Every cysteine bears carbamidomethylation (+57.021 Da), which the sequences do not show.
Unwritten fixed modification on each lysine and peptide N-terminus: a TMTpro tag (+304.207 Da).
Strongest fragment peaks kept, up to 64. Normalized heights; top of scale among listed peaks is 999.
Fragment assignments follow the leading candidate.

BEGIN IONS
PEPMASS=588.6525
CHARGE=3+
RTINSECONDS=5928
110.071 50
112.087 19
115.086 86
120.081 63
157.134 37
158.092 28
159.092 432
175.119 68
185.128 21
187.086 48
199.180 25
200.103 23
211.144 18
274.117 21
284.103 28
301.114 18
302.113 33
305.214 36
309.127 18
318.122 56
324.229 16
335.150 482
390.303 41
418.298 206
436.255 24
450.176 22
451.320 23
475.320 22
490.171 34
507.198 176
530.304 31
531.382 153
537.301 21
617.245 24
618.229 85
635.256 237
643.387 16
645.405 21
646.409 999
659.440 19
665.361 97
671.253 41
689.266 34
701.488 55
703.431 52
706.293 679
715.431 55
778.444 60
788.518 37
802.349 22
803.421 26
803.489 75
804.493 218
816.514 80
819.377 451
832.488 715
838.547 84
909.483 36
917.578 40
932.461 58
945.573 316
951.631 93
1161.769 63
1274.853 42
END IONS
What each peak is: y1 +R 175.119, y2 +C 335.150, y3 +D 450.176, y4 +G 507.198, y5 +Q 635.256, y6 +A 706.293, y7 +I 819.377, y8 +L 932.461, b1 +L 418.298, b2 +I 531.382, b3 +D 646.409, b4 +W 832.488, b5 +L 945.573, y1-NH3 158.092, y2-NH3 318.122, y4-NH3 490.171, y5-H2O 617.245, y5-NH3 618.229, y5-H2O(2+) 309.127, y6-NH3 689.266, y7-NH3 802.349, a1 390.303, a4 804.493, a5 917.578, internal IA-CO 157.134, internal IA 185.128, internal AQ 200.103, internal DW-CO 274.117, internal QGD 301.114, internal DW 302.113, imm(R-NH3) 112.087, imm(W) 159.092, cleaved tag 305.214
Assignment: LIDWLIAQGDCR
Est. probability: 0.99
PTMs: only the fixed ones; Calculated mass: 1762.9361 Da; Mass error: -0.2 ppm; Backbone bonds with an ion: 11 of 11; Precursor neutral mass: 1762.936 Da; Residues the ladder does not order: none

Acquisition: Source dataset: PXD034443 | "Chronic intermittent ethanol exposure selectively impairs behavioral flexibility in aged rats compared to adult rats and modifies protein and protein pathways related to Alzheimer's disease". The sample was sourced from Rattus norvegicus. The sample: material: hippocampus; time: young adult (8 weeks old at start); tmt mix: ethanol gavage and water gavage rats; fraction: 18. Protein cleavage by trypsin. The instrument in this experiment was Q Exactive HF.